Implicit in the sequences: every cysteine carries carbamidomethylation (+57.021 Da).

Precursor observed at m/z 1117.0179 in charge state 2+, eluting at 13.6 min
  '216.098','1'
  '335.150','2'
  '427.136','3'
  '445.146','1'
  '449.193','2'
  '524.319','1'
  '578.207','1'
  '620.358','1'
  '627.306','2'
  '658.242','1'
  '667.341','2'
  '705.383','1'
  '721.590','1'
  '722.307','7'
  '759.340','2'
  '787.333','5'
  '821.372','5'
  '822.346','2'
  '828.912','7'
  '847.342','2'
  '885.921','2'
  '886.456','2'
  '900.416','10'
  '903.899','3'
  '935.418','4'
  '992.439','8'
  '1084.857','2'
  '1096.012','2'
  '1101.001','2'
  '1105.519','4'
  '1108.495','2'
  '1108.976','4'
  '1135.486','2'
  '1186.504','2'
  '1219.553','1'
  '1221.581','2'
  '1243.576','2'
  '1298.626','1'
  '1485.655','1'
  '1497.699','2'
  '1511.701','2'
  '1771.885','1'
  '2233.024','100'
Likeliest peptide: CSTNNPLLNNLGNVCINCR
Match probability: 99%
PTMs: only the fixed ones | Formula: C88H149N31O31S3 | Theoretical neutral mass: 2232.0198 Da | Precursor mass error: +0.7 ppm | Matched intensity: 78% | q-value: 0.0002 | Taxon: Mus musculus | Measured neutral mass: 2232.021 Da | Stretches of unproven order: C1-N5, P6-L7, C15-I16, C18-R19
Ion assignments: y2 +CR (335.150) | y3 +N (449.193) | y5 +CI (722.307) | y6 +V (821.372) | y7 +N (935.418) | y8 +G (992.439) | y9 +L (1105.519) | y10 +N (1219.553) | y14²⁺ (828.912) | b7 (787.333) | b8 +L (900.416) | b12 (1298.626) | b14 +NV (1511.701) | b4-H2O (445.146) | a7 (759.340) | prec-NH3²⁺ (1108.495) | prec (2233.024)

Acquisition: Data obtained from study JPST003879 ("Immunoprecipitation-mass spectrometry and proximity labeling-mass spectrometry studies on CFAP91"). Organism: Mus musculus. Conditions of this sample: method: nanoLC-MS/MS, timsTOF Pro. The enzyme used for digestion was trypsin.